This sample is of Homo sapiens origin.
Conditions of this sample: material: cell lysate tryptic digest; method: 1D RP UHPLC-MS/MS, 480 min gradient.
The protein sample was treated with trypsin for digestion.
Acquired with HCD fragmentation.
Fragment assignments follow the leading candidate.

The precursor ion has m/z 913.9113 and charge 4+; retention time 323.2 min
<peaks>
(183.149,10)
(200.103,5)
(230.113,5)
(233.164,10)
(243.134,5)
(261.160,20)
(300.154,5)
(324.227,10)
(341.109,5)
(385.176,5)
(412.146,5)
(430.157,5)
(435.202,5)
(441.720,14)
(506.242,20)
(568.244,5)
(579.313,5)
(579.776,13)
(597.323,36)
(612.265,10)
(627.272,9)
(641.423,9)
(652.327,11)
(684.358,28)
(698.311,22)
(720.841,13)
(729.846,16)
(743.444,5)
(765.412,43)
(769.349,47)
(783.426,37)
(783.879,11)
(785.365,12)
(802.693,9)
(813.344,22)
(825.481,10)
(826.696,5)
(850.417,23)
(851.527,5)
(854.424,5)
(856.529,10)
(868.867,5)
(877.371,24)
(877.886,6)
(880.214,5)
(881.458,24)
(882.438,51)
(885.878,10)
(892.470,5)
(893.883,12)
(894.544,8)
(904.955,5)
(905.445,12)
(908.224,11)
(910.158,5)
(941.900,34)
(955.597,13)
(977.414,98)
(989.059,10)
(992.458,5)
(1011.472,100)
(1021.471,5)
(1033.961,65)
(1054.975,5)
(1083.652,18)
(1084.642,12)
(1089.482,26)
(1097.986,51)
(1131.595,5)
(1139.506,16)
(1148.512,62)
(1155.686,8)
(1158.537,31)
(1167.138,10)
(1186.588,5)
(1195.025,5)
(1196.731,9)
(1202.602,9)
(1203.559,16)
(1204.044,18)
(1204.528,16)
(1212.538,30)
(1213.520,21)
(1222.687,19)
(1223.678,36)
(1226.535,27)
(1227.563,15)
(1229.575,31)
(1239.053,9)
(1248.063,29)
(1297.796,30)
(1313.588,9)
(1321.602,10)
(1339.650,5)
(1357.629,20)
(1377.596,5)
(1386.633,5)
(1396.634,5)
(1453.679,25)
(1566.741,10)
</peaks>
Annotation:
1011.472: b9
977.414: y16(2+)
1033.961: y17(2+)
1148.512: y19(2+)
1097.986: y18(2+)
882.438: b8
769.349: b7
941.900: y15(2+)
1229.575: b11
1158.537: b10
1212.538: y20(2+)
1248.063: y21(2+)
1089.482: y18-17(2+)
877.371: y14(2+)
850.417: b15(2+)
813.344: y13(2+)
698.311: b6
1357.629: b12
506.242: b9(2+)
1204.044: y20-17(2+)
1139.506: y19-18(2+)
729.846: b13(2+)
441.720: b8(2+)
579.776: b10(2+)
720.841: b13-18(2+)
785.365: b14-17(2+)
1321.602: y22(2+)
627.272: b5
1239.053: y21-18(2+)
230.113: int. QT
868.867: y14-17(2+)
200.103: int. AQ
243.134: int. LE
1377.596: y23-17(2+)
385.176: b7(2+)
435.202: y3
Candidate sequences: {"[-17.0265]-QRETEAALEFAQTQLAEQGEESREC[+57.0215]LTEMER": "99%"}
Modified residues: cyclisation to pyroglutamate on the N-terminus and carbamidomethylation on C25
Monoisotopic mass: 3651.6417 Da
Intensity explained: 55%
From protein: Glucose-induced degradation protein 8 homolog (GID8, Q9NWU2)
Residues whose order the peaks leave open: Q1-E5, G19-E28, M29-R31